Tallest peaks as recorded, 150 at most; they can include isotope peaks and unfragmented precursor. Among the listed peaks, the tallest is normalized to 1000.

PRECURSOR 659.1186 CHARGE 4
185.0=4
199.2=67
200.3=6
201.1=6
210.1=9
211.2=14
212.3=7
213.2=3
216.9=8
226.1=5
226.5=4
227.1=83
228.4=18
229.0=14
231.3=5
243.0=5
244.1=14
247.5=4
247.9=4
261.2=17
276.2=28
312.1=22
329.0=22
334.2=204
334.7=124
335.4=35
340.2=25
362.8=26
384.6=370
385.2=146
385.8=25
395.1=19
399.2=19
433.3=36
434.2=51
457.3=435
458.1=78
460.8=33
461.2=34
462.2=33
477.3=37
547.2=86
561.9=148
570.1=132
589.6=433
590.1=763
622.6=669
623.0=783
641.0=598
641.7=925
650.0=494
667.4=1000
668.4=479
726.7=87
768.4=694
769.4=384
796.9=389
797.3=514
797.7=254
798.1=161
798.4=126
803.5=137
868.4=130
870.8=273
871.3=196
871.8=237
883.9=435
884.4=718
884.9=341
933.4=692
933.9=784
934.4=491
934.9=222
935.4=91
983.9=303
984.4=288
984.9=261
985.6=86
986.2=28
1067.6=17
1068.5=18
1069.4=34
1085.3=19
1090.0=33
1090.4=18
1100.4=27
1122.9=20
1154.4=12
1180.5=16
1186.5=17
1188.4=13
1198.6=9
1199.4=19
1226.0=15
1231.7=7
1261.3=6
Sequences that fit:
1) ILLDETHLKELFNEAVTPLPVNK | near certain
PTMs: none | Bond coverage: 8 of 22 | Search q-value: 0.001 | Protein: General transcription and DNA repair factor IIH subunit SSL1 (SSL1, Q04673) | Organism: Saccharomyces cerevisiae | Residues whose order the peaks leave open: E5-A15, P20-K23
Labelled peaks: 457.3 (y(4)), 570.1 (y(5)), 667.4 (y(6)), 334.2 (y(6)²⁺), 768.4 (y(7)), 384.6 (y(7)²⁺), 434.2 (y(8)²⁺), 1090.0 (y(19)²⁺), 803.5 (y(21)³⁺), 227.1 (b(2)), 340.2 (b(3)), 884.4 (b(15)²⁺), 933.9 (b(16)²⁺), 623.0 (b(16)³⁺), 983.9 (b(17)²⁺), 199.2 (a(2)), 312.1 (a(3)), 726.7 (b(12)²⁺ or b(19)³⁺), 458.1 (y(4) isotope), 668.4 (y(6) isotope), 769.4 (y(7) isotope)

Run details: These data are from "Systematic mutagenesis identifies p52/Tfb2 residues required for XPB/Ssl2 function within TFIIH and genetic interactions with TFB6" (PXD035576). Material from Saccharomyces cerevisiae was analysed. Conditions of this sample: material: Rad3-protein A immunoprecipitate (TFIIH) from whole-cell extract; medium: CSM minus leucine; extract: IgG pull-down, TEV elution, trypsin digest. Digestion of the proteins employed trypsin. Acquisition was done on Orbitrap Eclipse. Fragment tolerance: 0.5 m/z.